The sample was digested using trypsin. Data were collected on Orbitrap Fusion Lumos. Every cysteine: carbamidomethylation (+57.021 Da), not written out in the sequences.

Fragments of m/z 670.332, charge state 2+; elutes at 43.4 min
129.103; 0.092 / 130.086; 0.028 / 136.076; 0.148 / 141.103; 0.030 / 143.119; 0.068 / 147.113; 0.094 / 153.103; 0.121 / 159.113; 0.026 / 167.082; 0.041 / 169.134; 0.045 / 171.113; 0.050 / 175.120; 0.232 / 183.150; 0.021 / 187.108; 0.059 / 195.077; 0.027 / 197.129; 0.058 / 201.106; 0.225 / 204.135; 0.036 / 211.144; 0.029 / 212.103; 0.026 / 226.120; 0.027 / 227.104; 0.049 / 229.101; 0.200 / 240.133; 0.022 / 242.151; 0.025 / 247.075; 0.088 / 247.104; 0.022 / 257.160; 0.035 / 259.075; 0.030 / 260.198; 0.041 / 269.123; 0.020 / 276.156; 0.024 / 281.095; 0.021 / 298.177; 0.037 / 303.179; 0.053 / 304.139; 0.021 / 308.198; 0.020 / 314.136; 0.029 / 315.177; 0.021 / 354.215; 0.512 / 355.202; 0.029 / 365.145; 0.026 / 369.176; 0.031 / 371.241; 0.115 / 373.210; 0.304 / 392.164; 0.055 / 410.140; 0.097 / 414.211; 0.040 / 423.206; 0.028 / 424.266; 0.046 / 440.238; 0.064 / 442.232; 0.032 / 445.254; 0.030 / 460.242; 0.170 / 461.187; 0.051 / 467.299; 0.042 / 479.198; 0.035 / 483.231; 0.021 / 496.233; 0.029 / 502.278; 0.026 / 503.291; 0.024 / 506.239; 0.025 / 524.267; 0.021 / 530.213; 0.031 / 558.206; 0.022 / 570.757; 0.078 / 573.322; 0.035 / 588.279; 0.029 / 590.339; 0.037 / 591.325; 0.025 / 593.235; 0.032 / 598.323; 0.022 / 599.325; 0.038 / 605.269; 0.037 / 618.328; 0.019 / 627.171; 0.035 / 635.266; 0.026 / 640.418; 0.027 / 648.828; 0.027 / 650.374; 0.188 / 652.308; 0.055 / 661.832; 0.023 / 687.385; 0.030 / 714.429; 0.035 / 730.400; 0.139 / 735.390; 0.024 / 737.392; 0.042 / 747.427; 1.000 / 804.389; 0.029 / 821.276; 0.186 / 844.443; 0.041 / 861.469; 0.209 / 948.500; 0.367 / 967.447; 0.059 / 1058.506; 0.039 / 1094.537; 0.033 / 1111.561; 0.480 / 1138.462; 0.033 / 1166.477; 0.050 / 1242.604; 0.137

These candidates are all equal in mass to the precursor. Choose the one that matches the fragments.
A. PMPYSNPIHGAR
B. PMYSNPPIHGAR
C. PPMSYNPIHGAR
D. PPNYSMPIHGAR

Answer: B, PMYSNPPIHGAR. How many b and y ions does each candidate match? 7 for A, 13 for B, 5 for C and 5 for D.

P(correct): 99%
Peak identities:
- 136.08: Y immonium
- 175.12: y1
- 183.15: internal PI-CO
- 201.11: a2
- 211.14: internal PI
- 212.10: internal NP
- 229.10: b2
- 303.18: y3
- 308.20: internal PPI
- 365.15: internal YSN
- 392.16: b3
- 423.21: y4-NH3
- 440.24: y4
- 445.25: internal PPIH
- 461.19: b4-H2O
- 479.20: b4
- 502.28: internal PPIHG
- 593.24: b5
- 650.37: y6
- 661.83: precursor-NH3 2+
- 730.40: y7-NH3
- 747.43: y7
- 844.44: y8-NH3
- 861.47: y8
- 948.50: y9
- 1094.54: y10-NH3
- 1111.56: y10
- 1242.60: y11